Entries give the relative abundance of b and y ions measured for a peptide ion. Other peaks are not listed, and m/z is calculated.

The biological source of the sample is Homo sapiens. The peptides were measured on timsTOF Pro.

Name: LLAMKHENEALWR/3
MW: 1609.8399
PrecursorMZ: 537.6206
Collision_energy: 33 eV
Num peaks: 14
429.253 74 b4
474.282 58 y3
527.757 83 y8^2+
591.804 100 y9^2+
657.325 92 y10^2+
674.362 58 y5
692.843 81 y11^2+
749.385 93 y12^2+
788.405 36 y6
823.449 77 b7
917.448 83 y7
937.492 41 b8
1054.506 73 y8
1182.601 42 y9

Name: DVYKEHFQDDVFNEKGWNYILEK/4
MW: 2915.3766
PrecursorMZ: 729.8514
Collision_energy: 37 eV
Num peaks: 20
276.155 94 y2
389.239 83 y3
502.324 30 y4
524.248 79 b8^2+
635.304 70 b5
639.275 71 b10^2+
640.338 60 y10^2+
665.387 41 y5
762.344 19 b12^2+
770.893 100 y12^2+
772.362 74 b6
779.430 44 y6
883.886 18 b14^2+
935.455 52 y15^2+
947.934 50 b15^2+
965.509 74 y7
1022.531 27 y8
1150.625 54 y9
1208.037 45 b19^2+
1376.612 46 b11

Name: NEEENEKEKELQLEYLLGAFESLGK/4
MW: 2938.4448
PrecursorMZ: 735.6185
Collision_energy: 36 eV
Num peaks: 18
317.218 45 y3
373.135 74 b3
404.250 70 y4
502.178 69 b4
533.293 60 y5
630.273 34 b10^2+
680.361 60 y6
750.844 93 b12^2+
751.398 42 y7
784.422 56 y14^2+
808.420 100 y8
871.908 54 b14^2+
921.504 48 y9
953.439 75 b15^2+
1002.401 44 b8
1009.981 25 b16^2+
1095.034 87 b18^2+
1372.623 37 b11

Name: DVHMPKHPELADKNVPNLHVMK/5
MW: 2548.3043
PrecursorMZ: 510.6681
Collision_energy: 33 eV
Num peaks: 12
278.153 28 y2
352.162 43 b3
377.222 71 y3
419.734 100 y7^2+
483.202 33 b4
514.281 34 y4
627.365 34 y5
741.408 24 y6
804.432 5 y14^2+
838.460 55 y7
856.433 45 b15^2+
1498.747 45 b13

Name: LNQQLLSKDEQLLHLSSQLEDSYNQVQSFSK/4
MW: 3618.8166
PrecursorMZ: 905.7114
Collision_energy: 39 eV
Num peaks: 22
356.193 35 b3
468.245 52 y4
484.251 7 b4
550.772 50 y9^2+
596.304 100 y5
651.802 42 y11^2+
695.372 61 y6
705.883 55 b12^2+
716.323 81 y12^2+
823.431 33 y7
925.547 45 b8
937.474 36 y8
974.529 31 b17^2+
1038.558 43 b18^2+
1040.573 42 b9
1095.100 64 b19^2+
1100.537 39 y9
1159.621 17 b20^2+
1217.135 48 b21^2+
1260.651 46 b22^2+
1431.639 69 y12
1523.843 38 b13

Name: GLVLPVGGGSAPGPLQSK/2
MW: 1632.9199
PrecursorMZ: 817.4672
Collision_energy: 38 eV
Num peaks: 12
270.181 100 b3
383.265 43 b4
480.318 96 b5
726.414 47 y7
797.452 83 y8
908.520 81 b11
941.505 62 y10
998.527 34 y11
1055.548 61 y12
1154.616 19 y13
1251.669 73 y14
1364.753 21 y15

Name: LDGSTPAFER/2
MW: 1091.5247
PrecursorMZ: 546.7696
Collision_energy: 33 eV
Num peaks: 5
522.267 53 y4
619.320 92 y5
720.367 100 y6
864.421 40 y8
979.448 44 y9